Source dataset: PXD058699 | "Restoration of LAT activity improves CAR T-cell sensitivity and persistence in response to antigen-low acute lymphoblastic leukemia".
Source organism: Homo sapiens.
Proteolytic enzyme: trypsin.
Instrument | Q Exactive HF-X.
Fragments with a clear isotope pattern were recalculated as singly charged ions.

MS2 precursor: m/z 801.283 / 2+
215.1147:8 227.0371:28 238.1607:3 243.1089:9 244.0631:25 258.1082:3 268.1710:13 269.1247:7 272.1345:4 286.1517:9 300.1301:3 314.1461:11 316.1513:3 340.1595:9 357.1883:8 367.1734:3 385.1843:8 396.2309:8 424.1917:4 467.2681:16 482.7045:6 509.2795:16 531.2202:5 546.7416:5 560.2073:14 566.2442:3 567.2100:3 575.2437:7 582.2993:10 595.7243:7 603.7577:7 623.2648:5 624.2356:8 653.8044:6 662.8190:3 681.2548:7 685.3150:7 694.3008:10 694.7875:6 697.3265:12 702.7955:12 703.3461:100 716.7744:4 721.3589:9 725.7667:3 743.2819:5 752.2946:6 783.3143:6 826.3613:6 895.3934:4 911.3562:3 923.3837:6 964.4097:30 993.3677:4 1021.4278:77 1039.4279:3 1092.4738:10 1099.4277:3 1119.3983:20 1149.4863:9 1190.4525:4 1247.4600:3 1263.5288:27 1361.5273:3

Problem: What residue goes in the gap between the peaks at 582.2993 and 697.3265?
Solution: The peaks are 115.0272 apart, matching aspartate (D) with residue mass 115.0269.

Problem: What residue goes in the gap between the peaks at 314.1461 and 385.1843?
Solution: Delta = 71.0382; match: alanine (A) (residue mass 71.0371).

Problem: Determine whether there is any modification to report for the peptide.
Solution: Yes, modified as follows: phosphorylation on S8, phosphorylation on S9 and a heavy SILAC label on R16.

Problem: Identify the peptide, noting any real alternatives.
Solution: AAGGGAGS[Phospho]S[Phospho]EDDAQSR[Label:13C(6)], probability 99%

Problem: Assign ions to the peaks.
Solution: 268.1710 is y2, 396.2309 is y3, 467.2681 is y4, 582.2993 is y5, 697.3265 is y6, 826.3613 is y7, 993.3677 is y8, 314.1461 is b5, 385.1843 is b6, 895.3934 is y8-H3PO4, 1119.3983 is y10-H3PO4, 560.2073 is y10-H3PO4 2+, 1190.4525 is y11-H3PO4, 595.7243 is y11-H3PO4 2+, 1247.4600 is y12-H3PO4, 624.2356 is y12-H3PO4 2+, 1361.5273 is y14-H3PO4, 681.2548 is y14-H3PO4 2+, 716.7744 is y15-H3PO4 2+, 367.1734 is b6-H2O, 424.1917 is b7-H2O, 286.1517 is a5, 357.1883 is a6, 752.2946 is p-H3PO4 2+, 243.1089 is internal AGGG